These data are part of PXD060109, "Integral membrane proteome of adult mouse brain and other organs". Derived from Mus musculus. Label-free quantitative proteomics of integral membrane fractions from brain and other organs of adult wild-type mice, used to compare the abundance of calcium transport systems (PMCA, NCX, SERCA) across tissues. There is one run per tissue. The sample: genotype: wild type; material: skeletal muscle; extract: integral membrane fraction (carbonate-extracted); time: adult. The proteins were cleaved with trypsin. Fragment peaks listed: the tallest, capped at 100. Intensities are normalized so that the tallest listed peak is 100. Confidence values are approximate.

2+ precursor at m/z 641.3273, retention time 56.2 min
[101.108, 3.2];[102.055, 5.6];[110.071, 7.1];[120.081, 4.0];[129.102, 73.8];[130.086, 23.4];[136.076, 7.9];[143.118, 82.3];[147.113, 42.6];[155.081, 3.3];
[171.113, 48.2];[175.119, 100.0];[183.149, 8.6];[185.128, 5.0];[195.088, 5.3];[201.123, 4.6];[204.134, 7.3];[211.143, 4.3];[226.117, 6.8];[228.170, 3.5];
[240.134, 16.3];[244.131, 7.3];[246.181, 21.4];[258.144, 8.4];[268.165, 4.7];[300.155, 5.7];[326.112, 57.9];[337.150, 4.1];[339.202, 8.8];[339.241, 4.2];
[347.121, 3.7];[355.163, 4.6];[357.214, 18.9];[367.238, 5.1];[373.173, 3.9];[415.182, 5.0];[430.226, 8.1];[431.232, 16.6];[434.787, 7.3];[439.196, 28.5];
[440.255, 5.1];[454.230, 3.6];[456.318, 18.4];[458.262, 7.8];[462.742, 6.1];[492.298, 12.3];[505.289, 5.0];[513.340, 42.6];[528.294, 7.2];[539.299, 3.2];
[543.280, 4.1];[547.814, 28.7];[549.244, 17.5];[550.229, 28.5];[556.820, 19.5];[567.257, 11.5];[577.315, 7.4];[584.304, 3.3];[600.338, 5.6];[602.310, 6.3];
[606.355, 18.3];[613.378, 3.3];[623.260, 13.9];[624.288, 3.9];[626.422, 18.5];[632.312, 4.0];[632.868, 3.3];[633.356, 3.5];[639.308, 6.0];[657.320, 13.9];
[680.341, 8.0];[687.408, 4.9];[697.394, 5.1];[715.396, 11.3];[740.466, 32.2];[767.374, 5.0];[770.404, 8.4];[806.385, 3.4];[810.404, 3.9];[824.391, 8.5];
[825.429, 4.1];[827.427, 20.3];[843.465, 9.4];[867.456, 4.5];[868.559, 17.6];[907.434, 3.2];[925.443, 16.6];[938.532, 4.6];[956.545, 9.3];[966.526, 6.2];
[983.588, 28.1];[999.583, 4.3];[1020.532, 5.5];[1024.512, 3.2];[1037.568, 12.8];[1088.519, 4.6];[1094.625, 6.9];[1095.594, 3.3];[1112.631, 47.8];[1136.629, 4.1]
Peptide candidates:
1. KEVTGSIQLC[+47.9847]R - 0.90
PTMs: trioxidation on C10 | Formula: C51H92N16O20S | Share of listed intensity explained: 32% | Bond coverage: 9 of 10 | Source protein: Sarcoplasmic/endoplasmic reticulum calcium ATPase 1 (Atp2a1, Q8R429) | Residues: 605-615 | Protein's organism: Mus musculus | Residues whose order the peaks leave open: K1-E2
Fragment matches:
175.12: y1
326.11: y2
439.20: y3
550.23: y4-17
357.21: b3
549.24: y4-18
925.44: y8
240.13: b2-18
567.26: y4
715.40: b7
843.47: b8
956.55: b9
339.20: b3-18
824.39: y7
258.14: b2
680.34: y5
458.26: b4
602.31: b6
102.06: Imm-E
440.26: b4-18
697.39: b7-18
767.37: y6
687.41: a7
938.53: b9-18
806.39: y7-18
584.30: b6-18
101.11: a1
907.43: y8-18
1024.51: y9